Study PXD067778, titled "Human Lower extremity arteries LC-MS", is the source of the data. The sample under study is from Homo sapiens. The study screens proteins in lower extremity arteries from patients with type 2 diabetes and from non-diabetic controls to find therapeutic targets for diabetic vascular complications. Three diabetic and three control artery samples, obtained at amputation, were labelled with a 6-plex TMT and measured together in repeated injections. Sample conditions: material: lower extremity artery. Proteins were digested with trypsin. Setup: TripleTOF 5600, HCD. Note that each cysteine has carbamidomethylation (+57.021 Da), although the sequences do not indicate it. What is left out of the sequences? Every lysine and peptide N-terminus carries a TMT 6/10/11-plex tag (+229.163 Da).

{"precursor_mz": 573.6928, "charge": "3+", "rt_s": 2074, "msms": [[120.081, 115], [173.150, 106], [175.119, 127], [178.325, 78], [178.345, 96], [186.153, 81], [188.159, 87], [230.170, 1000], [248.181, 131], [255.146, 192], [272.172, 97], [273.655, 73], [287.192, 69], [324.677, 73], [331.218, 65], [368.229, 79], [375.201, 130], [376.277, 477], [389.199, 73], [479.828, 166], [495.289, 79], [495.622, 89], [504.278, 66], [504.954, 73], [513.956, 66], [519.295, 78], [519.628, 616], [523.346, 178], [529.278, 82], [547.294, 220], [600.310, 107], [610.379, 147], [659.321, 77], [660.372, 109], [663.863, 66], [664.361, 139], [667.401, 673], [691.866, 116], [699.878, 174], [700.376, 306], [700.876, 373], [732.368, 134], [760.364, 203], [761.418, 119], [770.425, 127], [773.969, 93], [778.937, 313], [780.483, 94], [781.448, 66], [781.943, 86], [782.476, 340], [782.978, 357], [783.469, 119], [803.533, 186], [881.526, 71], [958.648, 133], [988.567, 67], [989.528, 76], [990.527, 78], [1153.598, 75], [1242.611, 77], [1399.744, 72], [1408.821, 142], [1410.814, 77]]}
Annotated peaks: 376.277 -> y1; 958.648 -> y4; 479.828 -> y4 2+; 331.218 -> b1; 547.294 -> b3; 660.372 -> b4; 529.278 -> b3-H2O; 519.295 -> a3; 230.170 -> whole tag
Peptide: TSEITPQKK
Posterior probability: 90%
Error: +1.1 ppm; From protein: Titin (TTN, Q8WZ42); Protein positions: 33884-33892; Organism: Homo sapiens; Order taken from the database: S2-E3, P6-K8